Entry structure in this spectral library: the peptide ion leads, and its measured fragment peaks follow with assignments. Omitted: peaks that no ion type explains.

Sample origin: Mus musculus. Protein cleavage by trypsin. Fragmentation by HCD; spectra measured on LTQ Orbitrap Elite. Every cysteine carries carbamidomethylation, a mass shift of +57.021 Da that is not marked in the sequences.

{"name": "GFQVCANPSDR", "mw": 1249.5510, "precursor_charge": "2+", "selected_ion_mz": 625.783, "ms2": [[120.08,11,"imm. F"],[175.12,18,"y1"],[177.10,23,"a2"],[205.10,22,"b2"],[333.15,56,"b3"],[432.22,12,"b4"],[474.23,47,"y4"],[514.73,30,"y9-H2O++"],[588.27,24,"y5"],[616.78,16,"parent-H2O++"],[659.31,31,"y6"],[819.34,100,"y7"],[918.41,56,"y8"],[1046.47,12,"y9"]]}
Confidence: 99%

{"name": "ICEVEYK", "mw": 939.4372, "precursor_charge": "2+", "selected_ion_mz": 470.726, "ms2": [[102.05,8,"imm. E"],[129.10,40,"y1-H2O"],[130.09,20,"y1-NH3"],[136.08,11,"imm. Y"],[147.11,34,"y1"],[246.13,15,"a2"],[274.12,31,"b2"],[310.18,47,"y2"],[358.16,7,"int(EVE)"],[389.15,9,"int(CEV)"],[403.16,7,"b3"],[405.18,6,"y6-H2O++"],[414.18,19,"y6++"],[421.21,10,"y3-H2O"],[439.22,12,"y3"],[518.19,12,"int(CEVE)"],[538.29,16,"y4"],[649.32,13,"y5-H2O"],[667.33,73,"y5"],[810.33,5,"y6-NH3"],[827.36,100,"y6"]]}
Confidence: 99%

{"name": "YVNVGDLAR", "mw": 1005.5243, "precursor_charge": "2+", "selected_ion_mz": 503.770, "ms2": [[136.08,75,"imm. Y"],[175.12,16,"y1"],[235.14,87,"a2"],[263.14,20,"b2"],[359.24,10,"y3"],[377.18,24,"b3"],[474.27,10,"y4"],[531.29,46,"y5"],[630.36,16,"y6"],[727.38,7,"y7-NH3"],[744.40,100,"y7"],[843.47,19,"y8"]]}
Confidence: 99%